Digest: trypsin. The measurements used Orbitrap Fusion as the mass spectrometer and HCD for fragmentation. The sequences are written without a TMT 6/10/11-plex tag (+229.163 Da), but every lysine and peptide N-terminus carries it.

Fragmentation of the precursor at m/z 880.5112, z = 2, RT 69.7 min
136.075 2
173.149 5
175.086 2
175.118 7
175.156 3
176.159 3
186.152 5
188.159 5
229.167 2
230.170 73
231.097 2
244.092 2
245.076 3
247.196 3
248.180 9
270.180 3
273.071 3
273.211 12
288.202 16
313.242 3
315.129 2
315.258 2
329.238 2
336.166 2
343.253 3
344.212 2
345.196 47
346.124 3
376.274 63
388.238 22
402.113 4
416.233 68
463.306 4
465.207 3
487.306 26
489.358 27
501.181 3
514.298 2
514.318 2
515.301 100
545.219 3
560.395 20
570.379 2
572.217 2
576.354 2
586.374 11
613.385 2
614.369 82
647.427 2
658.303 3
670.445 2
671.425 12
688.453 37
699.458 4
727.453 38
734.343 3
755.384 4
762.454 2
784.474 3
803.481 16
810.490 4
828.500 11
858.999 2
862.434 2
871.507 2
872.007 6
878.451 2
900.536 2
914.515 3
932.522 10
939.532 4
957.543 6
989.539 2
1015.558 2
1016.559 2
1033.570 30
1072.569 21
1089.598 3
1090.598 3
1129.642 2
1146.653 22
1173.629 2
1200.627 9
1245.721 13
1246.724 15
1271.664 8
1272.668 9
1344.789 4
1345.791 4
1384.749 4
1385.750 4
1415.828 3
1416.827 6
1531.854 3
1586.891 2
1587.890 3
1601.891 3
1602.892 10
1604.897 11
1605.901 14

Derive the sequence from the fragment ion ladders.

At charge 2+, a precursor m/z of 880.5112 gives a neutral mass of 1759.008 Da.

The y ions, taken from the C-terminus, build up from water plus a proton (19.018):
y1 376.274: +357.256 = K(+229.16)
y2 489.358: +113.084 = L/I
y3 560.395: +71.037 = A
y4 688.453: +128.058 = Q
y5 803.481: +115.028 = D
y6 932.522: +129.041 = E
y7 1033.570: +101.048 = T
y8 1146.653: +113.083 = L/I
y9 1245.721: +99.068 = V
y10 1344.789: +99.068 = V
y11 1415.828: +71.039 = A
End of the y ladder to MH+: 344.19 = D with the terminal +229.16

b series | from N-terminus | start H+ (1.007):
b1 345.196: +344.189 = D with the terminal +229.16
b2 416.233: +71.037 = A
b3 515.301: +99.068 = V
b4 614.369: +99.068 = V
b5 727.453: +113.084 = L/I
b6 828.500: +101.047 = T
b7 957.543: +129.043 = E
b8 1072.569: +115.026 = D
b9 1200.627: +128.058 = Q
b10 1271.664: +71.037 = A
b11 1384.749: +113.085 = L/I
How far from the last b ion to MH+ minus water? 357.26 = K(+229.16)

The spectrum matches DAVVITEDQALK, whose calculated mass is 1759.013 Da. The masses do not tell L from I, so that choice is not read from the ladders.

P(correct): 99%
Fragment annotation: 230.170 -> whole tag, 231.097 -> internal-TE, 244.092 -> internal-DQ, 245.076 -> internal-ED, 270.180 -> internal-AVV, 315.129 -> internal-DQA, 345.196 -> b1, 346.124 -> internal-TED, 376.274 -> y1, 388.238 -> a2, 416.233 -> b2, 487.306 -> a3, 489.358 -> y2, 515.301 -> b3, 560.395 -> y3, 586.374 -> a4, 614.369 -> b4, 670.445 -> y4-H2O, 671.425 -> y4-NH3, 688.453 -> y4, 699.458 -> a5, 727.453 -> b5, 803.481 -> y5, 810.490 -> b6-H2O, 828.500 -> b6, 871.507 -> parent-H2O++, 914.515 -> y6-H2O, 932.522 -> y6, 939.532 -> b7-H2O, 957.543 -> b7, 1015.558 -> y7-H2O, 1033.570 -> y7, 1072.569 -> b8, 1146.653 -> y8, 1200.627 -> b9, 1245.721 -> y9, 1246.724 -> y9 M+1, 1271.664 -> b10, 1272.668 -> b10 M+1, 1344.789 -> y10, 1345.791 -> y10 M+1, 1384.749 -> b11, 1385.750 -> b11 M+1, 1415.828 -> y11, 1416.827 -> y11 M+1